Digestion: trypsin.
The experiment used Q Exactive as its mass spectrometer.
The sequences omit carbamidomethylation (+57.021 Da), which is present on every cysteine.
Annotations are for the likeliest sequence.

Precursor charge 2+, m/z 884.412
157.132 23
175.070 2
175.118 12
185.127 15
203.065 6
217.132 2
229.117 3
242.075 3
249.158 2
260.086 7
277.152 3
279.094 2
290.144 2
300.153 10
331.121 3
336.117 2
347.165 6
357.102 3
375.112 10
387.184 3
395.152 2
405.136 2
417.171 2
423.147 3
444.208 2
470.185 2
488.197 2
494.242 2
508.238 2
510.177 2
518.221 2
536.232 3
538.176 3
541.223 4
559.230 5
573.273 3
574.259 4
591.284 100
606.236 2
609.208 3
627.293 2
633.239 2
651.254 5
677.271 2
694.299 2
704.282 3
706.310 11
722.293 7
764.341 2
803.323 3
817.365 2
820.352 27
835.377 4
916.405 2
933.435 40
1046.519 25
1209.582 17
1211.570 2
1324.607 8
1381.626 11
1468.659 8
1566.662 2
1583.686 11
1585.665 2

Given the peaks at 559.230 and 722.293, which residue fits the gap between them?
A difference of 163.063 is observed; it matches tyrosine (Y), residue mass 163.063.

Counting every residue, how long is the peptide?
Residue count: 16.

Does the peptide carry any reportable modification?
No reportable modification.

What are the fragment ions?
175.12 -> y1, 290.14 -> y2, 347.17 -> y3, 591.28 -> y5, 706.31 -> y6, 820.35 -> y7, 933.44 -> y8, 1046.52 -> y9, 1209.58 -> y10, 1324.61 -> y11, 1381.63 -> y12, 1468.66 -> y13, 1583.69 -> y14, 185.13 -> b2, 300.15 -> b3, 387.18 -> b4, 444.21 -> b5, 559.23 -> b6, 722.29 -> b7, 835.38 -> b8, 573.27 -> y5-H2O, 574.26 -> y5-NH3, 803.32 -> y7-NH3, 916.41 -> y8-NH3, 1566.66 -> y14-NH3, 541.22 -> b6-H2O, 704.28 -> b7-H2O, 817.37 -> b8-H2O, 157.13 -> a2, 694.30 -> a7, 175.07 -> internal-DS-CO, 203.07 -> internal-DS, 229.12 -> internal-LD, 242.08 -> internal-DSG-H2O, 249.16 -> internal-YL-CO, 260.09 -> internal-DSG, 277.15 -> internal-YL, 279.09 -> internal-DY, 336.12 -> internal-GDY, 375.11 -> internal-DSGD, 417.17 -> internal-DPFG, 423.15 -> internal-SGDY

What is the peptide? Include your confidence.
1. ALDSGDYLLNDPFGDR: secure